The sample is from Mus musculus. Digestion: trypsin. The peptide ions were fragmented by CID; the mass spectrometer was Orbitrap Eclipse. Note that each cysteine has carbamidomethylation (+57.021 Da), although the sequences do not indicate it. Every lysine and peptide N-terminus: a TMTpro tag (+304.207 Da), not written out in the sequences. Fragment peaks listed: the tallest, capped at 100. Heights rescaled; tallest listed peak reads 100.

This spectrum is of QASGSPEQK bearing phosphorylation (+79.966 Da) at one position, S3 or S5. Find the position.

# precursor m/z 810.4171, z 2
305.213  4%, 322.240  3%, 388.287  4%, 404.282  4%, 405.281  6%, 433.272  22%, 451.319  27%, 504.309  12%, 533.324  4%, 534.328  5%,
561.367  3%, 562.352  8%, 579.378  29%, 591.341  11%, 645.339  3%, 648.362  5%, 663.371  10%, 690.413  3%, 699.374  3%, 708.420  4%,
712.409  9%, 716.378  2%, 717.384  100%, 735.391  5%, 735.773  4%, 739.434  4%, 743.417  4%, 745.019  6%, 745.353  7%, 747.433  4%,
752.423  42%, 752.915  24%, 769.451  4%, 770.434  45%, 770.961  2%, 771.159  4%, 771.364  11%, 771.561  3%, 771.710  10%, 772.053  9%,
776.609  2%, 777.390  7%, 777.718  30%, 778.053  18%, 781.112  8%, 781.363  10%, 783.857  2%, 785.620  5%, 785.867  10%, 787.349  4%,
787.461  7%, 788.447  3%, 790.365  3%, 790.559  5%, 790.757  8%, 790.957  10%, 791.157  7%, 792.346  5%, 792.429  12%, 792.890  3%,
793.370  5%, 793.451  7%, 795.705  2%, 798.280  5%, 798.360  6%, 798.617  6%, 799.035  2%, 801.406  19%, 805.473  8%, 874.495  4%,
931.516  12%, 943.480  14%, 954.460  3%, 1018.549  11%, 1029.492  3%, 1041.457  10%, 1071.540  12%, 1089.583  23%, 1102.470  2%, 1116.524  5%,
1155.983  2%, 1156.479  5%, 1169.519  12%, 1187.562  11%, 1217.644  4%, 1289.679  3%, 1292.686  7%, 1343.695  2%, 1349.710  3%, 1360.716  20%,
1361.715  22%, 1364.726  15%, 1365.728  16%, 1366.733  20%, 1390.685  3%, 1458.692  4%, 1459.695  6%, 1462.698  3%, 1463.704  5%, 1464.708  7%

A modification at S5 accounts for b3 at 591.341, b4 at 648.362 and y6 at 1029.492, whereas one at S3 does not. Modification site S5, peptide QASGS[Phospho]PEQK.

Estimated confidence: 99%
Matched peaks: 305.21 is intact tag | 405.28 is a1 | 433.27 is b1 | 451.32 is y1 | 504.31 is b2 | 561.37 is y2-H2O | 562.35 is y2-NH3 | 579.38 is y2 | 591.34 is b3 | 648.36 is b4 | 690.41 is y3-H2O | 708.42 is y3 | 717.38 is b5-H3PO4 | 787.46 is y4-H2O | 788.45 is y4-NH3 | 801.41 is prec-H2O(2+) | 805.47 is y4 | 874.50 is y5-H3PO4 | 931.52 is y6-H3PO4 | 943.48 is b7-H3PO4 | 954.46 is y5-H2O | 1018.55 is y7-H3PO4 | 1029.49 is y6 | 1041.46 is b7 | 1071.54 is b8-H3PO4 | 1089.58 is y8-H3PO4 | 1116.52 is y7 | 1169.52 is b8 | 1187.56 is y8